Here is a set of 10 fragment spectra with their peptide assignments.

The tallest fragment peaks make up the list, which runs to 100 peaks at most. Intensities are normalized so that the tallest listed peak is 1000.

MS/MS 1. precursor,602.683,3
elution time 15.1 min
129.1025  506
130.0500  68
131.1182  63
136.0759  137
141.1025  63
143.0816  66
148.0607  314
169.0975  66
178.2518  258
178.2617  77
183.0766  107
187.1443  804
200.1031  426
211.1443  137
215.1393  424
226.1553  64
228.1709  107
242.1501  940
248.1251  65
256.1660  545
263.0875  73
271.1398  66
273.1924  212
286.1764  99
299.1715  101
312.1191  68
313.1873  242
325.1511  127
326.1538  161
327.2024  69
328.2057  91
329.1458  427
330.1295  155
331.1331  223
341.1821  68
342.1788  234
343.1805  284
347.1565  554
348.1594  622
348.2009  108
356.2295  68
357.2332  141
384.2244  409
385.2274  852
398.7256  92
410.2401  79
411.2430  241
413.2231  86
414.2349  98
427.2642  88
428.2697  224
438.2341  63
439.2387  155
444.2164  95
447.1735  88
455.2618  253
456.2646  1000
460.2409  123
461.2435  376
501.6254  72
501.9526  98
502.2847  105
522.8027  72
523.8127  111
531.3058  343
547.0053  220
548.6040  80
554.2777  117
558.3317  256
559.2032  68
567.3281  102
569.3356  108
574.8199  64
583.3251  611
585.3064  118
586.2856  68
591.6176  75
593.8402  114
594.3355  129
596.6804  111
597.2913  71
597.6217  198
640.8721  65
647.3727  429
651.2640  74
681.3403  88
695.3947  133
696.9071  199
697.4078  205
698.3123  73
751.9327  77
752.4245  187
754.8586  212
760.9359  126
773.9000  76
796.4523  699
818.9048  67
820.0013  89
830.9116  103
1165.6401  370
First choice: TLAQVKPSGKTHQIRAA [near certain]
Monoisotopic mass: 1805.0272 Da; Neutral mass: 1805.027 Da; Residues the ladder does not order: T1-L2, P7-K10, Q13-A17
Fragment annotation: {"a2": 187.1443, "y11++": 583.3251, "y12++": 647.3727, "b2": 215.1393, "y11": 1165.6401, "y15+++": 531.3058, "y5": 558.3317, "internal-LAQ": 313.1873, "y13++ isotope": 697.4078, "y13++": 696.9071, "y14-NH3++": 752.4245, "y6": 695.3947, "y14++": 760.9359, "precursor-H2O+++": 596.6804, "y6++": 348.2009, "internal-AQV": 299.1715, "b3": 286.1764, "b4": 414.2349, "y7++": 398.7256, "internal-AQVK": 427.2642, "y14-H2O++": 751.9327, "internal-QVK": 356.2295, "y2-H2O": 143.0816}

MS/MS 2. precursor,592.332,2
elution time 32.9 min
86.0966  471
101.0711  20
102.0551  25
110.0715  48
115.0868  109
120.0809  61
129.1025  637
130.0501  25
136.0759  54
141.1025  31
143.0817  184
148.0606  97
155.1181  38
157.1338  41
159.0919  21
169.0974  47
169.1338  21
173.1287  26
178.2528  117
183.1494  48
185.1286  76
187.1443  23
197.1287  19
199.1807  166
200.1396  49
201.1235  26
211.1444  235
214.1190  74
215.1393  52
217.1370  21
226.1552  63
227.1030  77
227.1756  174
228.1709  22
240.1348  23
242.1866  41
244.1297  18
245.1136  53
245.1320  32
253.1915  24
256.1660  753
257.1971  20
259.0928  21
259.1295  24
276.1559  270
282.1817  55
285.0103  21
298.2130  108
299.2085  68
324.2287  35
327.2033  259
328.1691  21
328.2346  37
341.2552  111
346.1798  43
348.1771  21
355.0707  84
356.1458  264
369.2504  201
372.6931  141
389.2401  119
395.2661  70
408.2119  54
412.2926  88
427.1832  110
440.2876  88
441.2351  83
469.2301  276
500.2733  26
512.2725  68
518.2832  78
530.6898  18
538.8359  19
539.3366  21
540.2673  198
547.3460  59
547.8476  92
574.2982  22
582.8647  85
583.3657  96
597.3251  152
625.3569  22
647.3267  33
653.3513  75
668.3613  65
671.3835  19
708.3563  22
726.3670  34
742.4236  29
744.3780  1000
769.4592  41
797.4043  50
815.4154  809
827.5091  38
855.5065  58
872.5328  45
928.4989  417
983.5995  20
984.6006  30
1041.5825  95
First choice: AALLAPEEIKE [near certain]
Monoisotopic mass: 1182.6496 Da; Neutral mass: 1182.649 Da; Residues the ladder does not order: none
Fragment annotation: {"y6": 744.3780, "y7": 815.4154, "b3": 256.1660, "imm L/I": 86.0966, "y8": 928.4989, "internal-PEEI": 469.2301, "y2": 276.1559, "internal-PEE": 356.1458, "b4": 369.2504, "b2": 143.0817, "internal-LL": 227.1756, "internal-LL-CO": 199.1807, "internal-PEEIK": 597.3251, "y6++": 372.6931, "y3": 389.2401, "a4": 341.2552, "internal-APEE": 427.1832, "a2": 115.0868, "internal-ALL": 298.2130, "y1": 148.0606, "y9": 1041.5825, "b5": 440.2876, "a5": 412.2926, "y4": 518.2832, "internal-PE": 227.1030, "internal-AL": 185.1286, "internal-LLAP": 395.2661, "internal-LAP": 282.1817, "y7++": 408.2119, "y7-H2O": 797.4043, "internal-AP": 169.0974, "internal-AL-CO": 157.1338, "internal-IK": 242.1866, "y6-H2O": 726.3670, "y5": 647.3267, "internal-AP-CO": 141.1025, "y4-H2O": 500.2733, "imm E": 102.0551, "y1-H2O": 130.0501, "y2-NH3": 259.1295, "a3": 228.1709, "internal-EE": 259.0928}

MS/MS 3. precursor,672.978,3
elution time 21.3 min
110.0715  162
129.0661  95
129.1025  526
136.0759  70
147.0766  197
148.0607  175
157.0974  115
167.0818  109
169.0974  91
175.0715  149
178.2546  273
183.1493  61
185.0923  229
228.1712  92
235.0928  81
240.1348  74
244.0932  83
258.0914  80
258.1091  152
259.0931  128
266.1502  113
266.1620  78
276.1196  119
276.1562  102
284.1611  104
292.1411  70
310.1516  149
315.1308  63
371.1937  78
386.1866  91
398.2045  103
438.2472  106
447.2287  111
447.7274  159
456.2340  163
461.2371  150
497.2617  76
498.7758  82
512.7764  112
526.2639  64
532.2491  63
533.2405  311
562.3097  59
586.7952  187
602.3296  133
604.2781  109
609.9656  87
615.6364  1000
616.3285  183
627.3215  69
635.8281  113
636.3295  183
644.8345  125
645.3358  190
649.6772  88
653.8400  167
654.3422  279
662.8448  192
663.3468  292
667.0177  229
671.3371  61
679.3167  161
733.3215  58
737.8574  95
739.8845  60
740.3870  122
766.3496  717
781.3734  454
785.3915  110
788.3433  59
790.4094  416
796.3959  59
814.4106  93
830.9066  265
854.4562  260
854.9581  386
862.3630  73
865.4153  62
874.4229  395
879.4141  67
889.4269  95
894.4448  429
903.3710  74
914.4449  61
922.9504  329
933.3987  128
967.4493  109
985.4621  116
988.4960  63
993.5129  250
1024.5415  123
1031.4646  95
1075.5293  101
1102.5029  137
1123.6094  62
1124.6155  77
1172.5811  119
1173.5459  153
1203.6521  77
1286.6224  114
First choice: ADGAPKSVN(deam)GSVAEEAPC(cam)KE [very likely]
Monoisotopic mass: 2015.9106 Da; Neutral mass: 2015.912 Da; Residues the ladder does not order: A1-G3, P5-S11, P17-C18
Fragment annotation: {"y4": 533.2405, "y1": 148.0607, "y8": 933.3987, "b11": 985.4621, "y5": 604.2781, "b11-H2O": 967.4493, "y2": 276.1562, "b3": 244.0932, "y7": 862.3630, "b4": 315.1308, "y6": 733.3215}

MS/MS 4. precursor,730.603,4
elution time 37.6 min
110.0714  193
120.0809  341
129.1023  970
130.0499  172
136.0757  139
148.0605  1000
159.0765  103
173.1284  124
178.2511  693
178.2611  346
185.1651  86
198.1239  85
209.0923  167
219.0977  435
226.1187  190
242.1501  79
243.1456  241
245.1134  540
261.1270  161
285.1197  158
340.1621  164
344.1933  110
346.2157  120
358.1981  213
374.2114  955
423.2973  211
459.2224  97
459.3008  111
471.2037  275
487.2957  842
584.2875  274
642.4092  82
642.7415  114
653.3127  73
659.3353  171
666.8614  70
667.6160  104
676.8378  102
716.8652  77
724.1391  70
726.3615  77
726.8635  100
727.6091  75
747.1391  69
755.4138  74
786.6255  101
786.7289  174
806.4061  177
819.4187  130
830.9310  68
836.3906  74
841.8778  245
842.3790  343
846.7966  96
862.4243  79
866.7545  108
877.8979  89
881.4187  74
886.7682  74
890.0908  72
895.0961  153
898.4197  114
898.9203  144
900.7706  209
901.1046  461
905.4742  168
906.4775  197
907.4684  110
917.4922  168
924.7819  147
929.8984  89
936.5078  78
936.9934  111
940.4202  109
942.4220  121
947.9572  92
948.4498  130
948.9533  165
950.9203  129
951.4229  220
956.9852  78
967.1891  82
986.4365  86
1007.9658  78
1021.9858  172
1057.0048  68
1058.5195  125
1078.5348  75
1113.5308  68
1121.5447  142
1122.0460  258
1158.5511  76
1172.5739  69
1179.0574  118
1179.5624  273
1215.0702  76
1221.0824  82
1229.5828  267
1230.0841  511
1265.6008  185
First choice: NKTDSLFVLPSRDDATPVRDEPMDAE selected as M+1 [very likely]
Monoisotopic mass: 2917.3764 Da; Neutral mass: 2918.383 Da (M+1 peak); Residues the ladder does not order: N1-K2, S5-L6, P10-M23
Fragment annotation: {"y1": 148.0605, "b24+++ isotope": 901.1046, "y2": 219.0977, "imm F": 120.0809, "b2": 243.1456, "y17++ isotope": 951.4229, "b24+++": 900.7706, "b8 isotope": 906.4775, "b2-NH3": 226.1187, "b7": 806.4061, "y1-H2O": 130.0499, "b6": 659.3353, "b8": 905.4742, "y17++": 950.9203, "b3": 344.1933, "b4": 459.2224, "b23+++": 862.4243, "y19++": 1057.0048}

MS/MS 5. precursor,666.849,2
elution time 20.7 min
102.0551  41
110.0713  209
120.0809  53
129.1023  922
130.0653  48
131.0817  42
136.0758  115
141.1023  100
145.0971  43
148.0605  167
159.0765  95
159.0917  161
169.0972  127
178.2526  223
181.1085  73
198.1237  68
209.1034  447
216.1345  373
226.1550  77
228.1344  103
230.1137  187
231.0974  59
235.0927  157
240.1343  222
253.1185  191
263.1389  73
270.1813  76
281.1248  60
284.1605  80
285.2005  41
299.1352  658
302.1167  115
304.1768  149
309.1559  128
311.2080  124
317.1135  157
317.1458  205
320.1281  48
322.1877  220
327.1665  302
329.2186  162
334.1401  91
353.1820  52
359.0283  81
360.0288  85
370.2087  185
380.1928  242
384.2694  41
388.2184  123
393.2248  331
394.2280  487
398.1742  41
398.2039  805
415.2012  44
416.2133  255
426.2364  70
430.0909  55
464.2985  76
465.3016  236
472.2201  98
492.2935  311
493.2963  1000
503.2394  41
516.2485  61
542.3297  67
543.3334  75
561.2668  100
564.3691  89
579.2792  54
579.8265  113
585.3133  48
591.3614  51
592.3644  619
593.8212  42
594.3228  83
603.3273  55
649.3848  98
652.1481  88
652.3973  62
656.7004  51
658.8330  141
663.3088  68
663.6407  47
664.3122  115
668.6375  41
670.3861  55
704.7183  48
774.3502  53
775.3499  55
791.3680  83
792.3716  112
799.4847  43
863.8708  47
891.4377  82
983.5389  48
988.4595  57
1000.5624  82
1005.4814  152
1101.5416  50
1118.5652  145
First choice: SKLNVQKSNWE [very likely]
Monoisotopic mass: 1331.6834 Da; Neutral mass: 1331.683 Da; Residues the ladder does not order: S1-K2, N4-V5, K7-N9
Fragment annotation: {"b2": 216.1345, "y1": 148.0605, "b3": 329.2186, "imm W": 159.0917, "b3-H2O": 311.2080, "y2": 334.1401, "y6": 791.3680, "b4-NH3": 426.2364, "b2-H2O": 198.1237, "y5": 663.3088, "b5": 542.3297, "b6": 670.3861, "imm E": 102.0551}

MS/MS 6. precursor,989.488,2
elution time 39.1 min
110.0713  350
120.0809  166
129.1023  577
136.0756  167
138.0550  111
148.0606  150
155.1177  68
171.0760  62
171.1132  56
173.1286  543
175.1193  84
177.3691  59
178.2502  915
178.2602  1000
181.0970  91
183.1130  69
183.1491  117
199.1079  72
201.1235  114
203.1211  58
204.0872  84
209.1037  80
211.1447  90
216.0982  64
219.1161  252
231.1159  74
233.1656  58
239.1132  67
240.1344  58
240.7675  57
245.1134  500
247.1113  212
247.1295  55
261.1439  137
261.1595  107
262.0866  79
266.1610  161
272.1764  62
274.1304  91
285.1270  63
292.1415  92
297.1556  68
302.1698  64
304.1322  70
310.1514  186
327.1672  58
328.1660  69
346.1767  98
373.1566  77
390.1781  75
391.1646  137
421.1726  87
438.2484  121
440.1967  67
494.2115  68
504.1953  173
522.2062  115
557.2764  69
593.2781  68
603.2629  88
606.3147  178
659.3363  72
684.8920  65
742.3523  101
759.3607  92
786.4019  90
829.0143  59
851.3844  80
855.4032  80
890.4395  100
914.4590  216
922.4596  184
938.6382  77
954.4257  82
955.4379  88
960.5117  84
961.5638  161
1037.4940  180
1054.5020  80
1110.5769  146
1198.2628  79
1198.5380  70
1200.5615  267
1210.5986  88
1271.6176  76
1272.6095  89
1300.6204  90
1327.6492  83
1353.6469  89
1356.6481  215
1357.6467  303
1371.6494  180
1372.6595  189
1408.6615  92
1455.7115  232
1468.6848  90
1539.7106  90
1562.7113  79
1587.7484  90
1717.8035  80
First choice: KTVDSQGPTPVC(cam)TPTFLE selected as M+1 [very likely]
Monoisotopic mass: 1975.9561 Da; Neutral mass: 1976.961 Da (M+1 peak); Residues the ladder does not order: K1-Q6, G7-T9, P10-V11, C12-T13, P14-F16
Fragment annotation: {"b9": 914.4590, "b13 isotope": 1372.6595, "b13": 1371.6494, "y5": 606.3147, "imm F": 120.0809, "y1": 148.0606, "b11": 1110.5769, "y2": 261.1439, "y12-H2O": 1300.6204, "b13-H2O": 1353.6469, "b6": 659.3363}

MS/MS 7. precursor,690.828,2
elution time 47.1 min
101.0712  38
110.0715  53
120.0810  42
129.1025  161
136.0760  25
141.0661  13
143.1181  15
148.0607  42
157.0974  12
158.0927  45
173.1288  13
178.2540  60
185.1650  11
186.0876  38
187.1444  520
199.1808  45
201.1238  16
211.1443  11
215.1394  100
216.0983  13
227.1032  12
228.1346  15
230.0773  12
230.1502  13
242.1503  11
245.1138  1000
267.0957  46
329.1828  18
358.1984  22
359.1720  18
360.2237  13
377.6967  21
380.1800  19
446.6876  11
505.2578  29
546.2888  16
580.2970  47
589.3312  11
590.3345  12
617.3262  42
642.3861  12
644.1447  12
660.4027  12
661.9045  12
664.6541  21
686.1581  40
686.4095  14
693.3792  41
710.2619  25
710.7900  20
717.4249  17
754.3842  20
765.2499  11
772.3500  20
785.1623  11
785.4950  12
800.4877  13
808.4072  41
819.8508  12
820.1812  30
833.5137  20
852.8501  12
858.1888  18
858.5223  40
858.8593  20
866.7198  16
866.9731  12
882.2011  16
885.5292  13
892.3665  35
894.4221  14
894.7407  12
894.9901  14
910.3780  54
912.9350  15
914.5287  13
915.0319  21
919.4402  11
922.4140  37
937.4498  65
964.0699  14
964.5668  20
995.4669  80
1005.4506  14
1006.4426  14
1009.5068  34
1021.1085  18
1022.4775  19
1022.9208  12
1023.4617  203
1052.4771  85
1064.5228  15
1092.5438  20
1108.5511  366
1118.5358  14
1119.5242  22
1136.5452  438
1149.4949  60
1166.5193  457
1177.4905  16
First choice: TINDEDISLLPE with a sodium ion in place of a proton (+21.982 Da) (unlocalised) [very likely]
Neutral mass: 1379.641 Da
Fragment annotation: {"y2": 245.1138, "a2": 187.1444, "y10": 1166.5193, "b10": 1136.5452, "a10": 1108.5511, "b9": 1023.4617, "b2": 215.1394, "y9": 1052.4771, "a9": 995.4669, "y8": 937.4498, "y10-NH3": 1149.4949, "b8": 910.3780, "y1": 148.0607, "y7": 808.4072, "b8-H2O": 892.3665, "b6": 710.2619, "b10-NH3": 1119.5242, "y3": 358.1984, "b3": 329.1828, "internal-IS": 201.1238, "internal-IN": 228.1346, "b9-NH3": 1006.4426, "b9-H2O": 1005.4506, "b10-H2O": 1118.5358, "internal-IS-CO": 173.1288, "y2-H2O": 227.1032, "internal-ND": 230.0773, "internal-LP": 211.1443, "y8-H2O": 919.4402}

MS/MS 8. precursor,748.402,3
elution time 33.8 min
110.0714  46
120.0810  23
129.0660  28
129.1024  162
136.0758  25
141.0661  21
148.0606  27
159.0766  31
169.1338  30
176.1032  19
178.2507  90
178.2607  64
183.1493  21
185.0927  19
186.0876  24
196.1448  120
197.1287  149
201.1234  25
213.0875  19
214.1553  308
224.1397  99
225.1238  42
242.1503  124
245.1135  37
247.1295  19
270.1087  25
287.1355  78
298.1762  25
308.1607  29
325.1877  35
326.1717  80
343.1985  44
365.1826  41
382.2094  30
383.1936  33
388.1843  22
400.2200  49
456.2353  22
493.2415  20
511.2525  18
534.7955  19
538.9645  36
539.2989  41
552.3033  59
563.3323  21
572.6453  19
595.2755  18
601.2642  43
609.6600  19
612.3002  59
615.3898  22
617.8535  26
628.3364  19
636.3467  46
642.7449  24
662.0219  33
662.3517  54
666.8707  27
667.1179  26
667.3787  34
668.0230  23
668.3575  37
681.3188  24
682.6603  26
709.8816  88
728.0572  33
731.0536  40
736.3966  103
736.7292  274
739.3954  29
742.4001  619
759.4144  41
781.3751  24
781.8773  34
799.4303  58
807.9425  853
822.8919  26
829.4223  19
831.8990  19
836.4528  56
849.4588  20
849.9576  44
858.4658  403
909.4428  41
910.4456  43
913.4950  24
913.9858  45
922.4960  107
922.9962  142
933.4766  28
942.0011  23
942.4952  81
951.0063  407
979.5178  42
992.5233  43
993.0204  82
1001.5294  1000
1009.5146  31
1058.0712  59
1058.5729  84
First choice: QLTGQTPVFSKARYTVRSFG [near certain]
Monoisotopic mass: 2242.1859 Da; Neutral mass: 2242.184 Da; Residues the ladder does not order: S10-R13, Y14-G20
Fragment annotation: {"y18++": 1001.5294, "y14++": 807.9425, "precursor-H2O+++": 742.4001, "y17++": 951.0063, "y15++": 858.4658, "a2": 214.1553, "internal-PV": 197.1287, "y16++ isotope": 922.9962, "b2": 242.1503, "y16++": 922.4960, "b2-H2O": 224.1397, "y12++": 709.8816, "y19++ isotope": 1058.5729, "y18-NH3++": 993.0204, "y17-NH3++": 942.4952, "b3-NH3": 326.1717, "internal-TGQ": 287.1355, "y19++": 1058.0712, "b6-NH3": 612.3002, "y14-NH3++": 799.4303, "b4": 400.2200, "y11++": 636.3467, "y16-NH3++": 913.9858, "b3": 343.1985, "y15-NH3++": 849.9576, "y18-H2O++": 992.5233, "b2-NH3": 225.1238, "y13++": 759.4144, "y18+++ isotope": 668.3575, "b3-H2O": 325.1877, "b4-NH3": 383.1936, "internal-TG": 159.0766, "b4-H2O": 382.2094, "internal-PV-CO": 169.1338, "internal-TV": 201.1234, "imm Y": 136.0758, "internal-TPV": 298.1762, "internal-GQ": 186.0876, "y16-H2O++": 913.4950, "y18+++": 668.0230, "imm F": 120.0810, "y17-H2O++": 942.0011, "internal-TGQT": 388.1843, "internal-TG-H2O": 141.0661, "y15-H2O++": 849.4588, "y7": 829.4223, "b5-NH3": 511.2525}

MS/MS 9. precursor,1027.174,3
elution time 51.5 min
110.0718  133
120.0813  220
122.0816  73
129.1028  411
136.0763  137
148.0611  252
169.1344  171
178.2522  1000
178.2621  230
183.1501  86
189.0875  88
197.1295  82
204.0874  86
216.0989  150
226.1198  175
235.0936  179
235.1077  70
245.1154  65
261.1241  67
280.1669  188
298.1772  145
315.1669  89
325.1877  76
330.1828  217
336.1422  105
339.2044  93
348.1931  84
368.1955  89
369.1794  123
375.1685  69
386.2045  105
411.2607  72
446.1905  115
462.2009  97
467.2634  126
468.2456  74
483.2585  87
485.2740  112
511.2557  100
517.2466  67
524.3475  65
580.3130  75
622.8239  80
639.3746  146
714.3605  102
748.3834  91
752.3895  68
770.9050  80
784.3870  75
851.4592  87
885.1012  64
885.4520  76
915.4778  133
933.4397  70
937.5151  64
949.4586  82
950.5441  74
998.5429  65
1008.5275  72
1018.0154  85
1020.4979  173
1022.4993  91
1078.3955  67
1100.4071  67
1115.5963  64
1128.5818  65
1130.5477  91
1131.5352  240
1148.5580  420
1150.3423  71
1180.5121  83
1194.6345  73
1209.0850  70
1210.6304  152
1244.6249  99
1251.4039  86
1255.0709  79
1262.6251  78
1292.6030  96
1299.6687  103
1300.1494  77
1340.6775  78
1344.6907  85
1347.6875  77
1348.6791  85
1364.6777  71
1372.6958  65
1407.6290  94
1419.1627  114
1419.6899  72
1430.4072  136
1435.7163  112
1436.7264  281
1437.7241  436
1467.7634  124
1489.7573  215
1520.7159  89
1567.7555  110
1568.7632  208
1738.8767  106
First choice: QSGQKC(cam)FLAQPVTLLDIYTHWQQTSE selected as M+1 [very likely]
Monoisotopic mass: 3077.4917 Da; Neutral mass: 3078.500 Da (M+1 peak); Residues the ladder does not order: Q1-S2, G3-L8, P11-V12, T13-L14, I17-Q23
Fragment annotation: {"b10": 1148.5580, "y1": 148.0611, "b10-NH3": 1131.5352, "imm F": 120.0813, "internal-PVT-H2O": 280.1669, "y2": 235.0936, "b9": 1020.4979, "b2": 216.0989, "internal-PVTLLD": 639.3746, "internal-PVT": 298.1772, "imm Y": 136.0763, "imm H": 110.0718, "y4-H2O": 446.1905, "y3": 336.1422, "b13-H2O++": 714.3605, "y10": 1292.6030, "y11": 1407.6290, "b10-H2O": 1130.5477, "y12": 1520.7159, "b12": 1344.6907, "b8": 949.4586, "b14-H2O++": 770.9050, "internal-QPV": 325.1877, "b16-NH3++": 885.4520, "internal-PVTL": 411.2607, "internal-PVTLL": 524.3475}

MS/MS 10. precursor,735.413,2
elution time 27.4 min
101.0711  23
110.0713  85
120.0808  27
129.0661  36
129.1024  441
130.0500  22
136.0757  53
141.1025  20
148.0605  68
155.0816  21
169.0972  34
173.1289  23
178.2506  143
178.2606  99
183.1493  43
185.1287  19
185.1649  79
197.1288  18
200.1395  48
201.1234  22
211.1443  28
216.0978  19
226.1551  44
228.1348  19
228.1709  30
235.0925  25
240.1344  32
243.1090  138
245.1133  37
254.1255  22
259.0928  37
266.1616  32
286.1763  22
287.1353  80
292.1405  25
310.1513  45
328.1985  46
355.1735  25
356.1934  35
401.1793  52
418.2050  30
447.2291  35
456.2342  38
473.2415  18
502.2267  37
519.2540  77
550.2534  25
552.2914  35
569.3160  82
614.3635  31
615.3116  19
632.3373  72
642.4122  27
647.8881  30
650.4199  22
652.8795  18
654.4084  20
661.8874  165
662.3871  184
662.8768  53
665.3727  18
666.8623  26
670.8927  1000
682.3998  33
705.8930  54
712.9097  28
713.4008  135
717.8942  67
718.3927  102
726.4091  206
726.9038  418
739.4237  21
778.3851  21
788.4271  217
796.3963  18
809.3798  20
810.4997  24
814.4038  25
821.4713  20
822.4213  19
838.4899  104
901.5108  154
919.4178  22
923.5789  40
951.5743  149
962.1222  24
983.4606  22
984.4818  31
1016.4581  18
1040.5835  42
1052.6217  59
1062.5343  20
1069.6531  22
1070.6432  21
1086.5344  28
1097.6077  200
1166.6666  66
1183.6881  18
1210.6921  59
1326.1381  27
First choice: GANLGRIGVITNRE [near certain]
Monoisotopic mass: 1468.8110 Da; Neutral mass: 1468.811 Da; Residues the ladder does not order: G1-A2, G5-R6
Fragment annotation: {"precursor-NH3++": 726.9038, "y7": 788.4271, "precursor-H2O++": 726.4091, "y10-NH3": 1097.6077, "b13++ isotope": 662.3871, "b13++": 661.8874, "y8": 901.5108, "b10": 951.5743, "b3": 243.1090, "y6-H2O": 713.4008, "b9": 838.4899, "b6": 569.3160, "y2-NH3": 287.1353, "y4": 519.2540, "y5": 632.3373, "y1": 148.0605, "b12": 1166.6666, "y11-NH3": 1210.6921, "b11": 1052.6217, "y12-NH3++": 662.8768, "y3-NH3": 401.1793, "internal-NL-CO": 200.1395, "a4": 328.1985, "y9-NH3": 1040.5835, "a10": 923.5789, "y4-NH3": 502.2267, "b2": 129.0661, "b6-NH3": 552.2914, "b4": 356.1934, "b7": 682.3998, "y11++": 614.3635, "y3": 418.2050, "a9": 810.4997, "a2": 101.0711, "y1-H2O": 130.0500, "b8": 739.4237, "b9-NH3": 821.4713, "a7": 654.4084, "internal-NL": 228.1348, "y5-NH3": 615.3116, "internal-TN": 216.0978, "b13-H2O++": 652.8795, "b7-NH3": 665.3727}

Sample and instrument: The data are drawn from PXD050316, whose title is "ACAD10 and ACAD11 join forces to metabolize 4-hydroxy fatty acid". The sample was prepared from Homo sapiens. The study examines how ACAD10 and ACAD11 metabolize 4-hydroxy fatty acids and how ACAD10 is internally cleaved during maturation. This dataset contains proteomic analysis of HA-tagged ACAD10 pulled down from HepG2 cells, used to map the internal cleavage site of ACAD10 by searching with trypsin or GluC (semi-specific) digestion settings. Experimental condition: material: cell lysate affinity pull-down; extract: anti-HA pull-down. The peptides result from digestion with Glu-C. Acquisition: HCD on Orbitrap Fusion Lumos.